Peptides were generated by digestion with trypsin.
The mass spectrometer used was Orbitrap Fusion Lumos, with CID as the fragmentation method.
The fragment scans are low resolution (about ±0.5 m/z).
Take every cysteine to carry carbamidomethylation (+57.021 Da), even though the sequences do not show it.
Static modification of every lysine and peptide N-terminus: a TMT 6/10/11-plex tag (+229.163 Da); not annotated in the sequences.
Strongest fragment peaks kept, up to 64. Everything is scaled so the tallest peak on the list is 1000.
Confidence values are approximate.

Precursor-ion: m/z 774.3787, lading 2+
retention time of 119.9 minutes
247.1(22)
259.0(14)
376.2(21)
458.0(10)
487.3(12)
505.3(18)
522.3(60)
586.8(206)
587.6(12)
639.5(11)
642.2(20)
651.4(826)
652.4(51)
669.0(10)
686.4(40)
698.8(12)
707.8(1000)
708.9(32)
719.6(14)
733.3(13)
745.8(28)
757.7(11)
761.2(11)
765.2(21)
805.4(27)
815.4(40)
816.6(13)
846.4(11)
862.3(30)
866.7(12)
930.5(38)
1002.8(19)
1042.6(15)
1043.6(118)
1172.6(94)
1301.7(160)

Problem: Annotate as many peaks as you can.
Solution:
y2 247.1
y3 376.2
b4 686.4
parent-H2O++ 765.2
b5 815.4
b5 13C 816.6
y7 862.3
b6 930.5
b7 1043.6
b8 1172.6
b9 1301.7

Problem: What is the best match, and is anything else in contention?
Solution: DIDIEDLEELD
Assignment confidence: firm, 99%

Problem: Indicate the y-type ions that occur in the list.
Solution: y2, y3 and y7.

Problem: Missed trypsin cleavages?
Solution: The peptide contains none.

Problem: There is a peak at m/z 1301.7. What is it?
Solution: The ion b9 gives the peak at m/z 1301.7; it corresponds to the first 9 residues (DIDIEDLEE), charge 1+.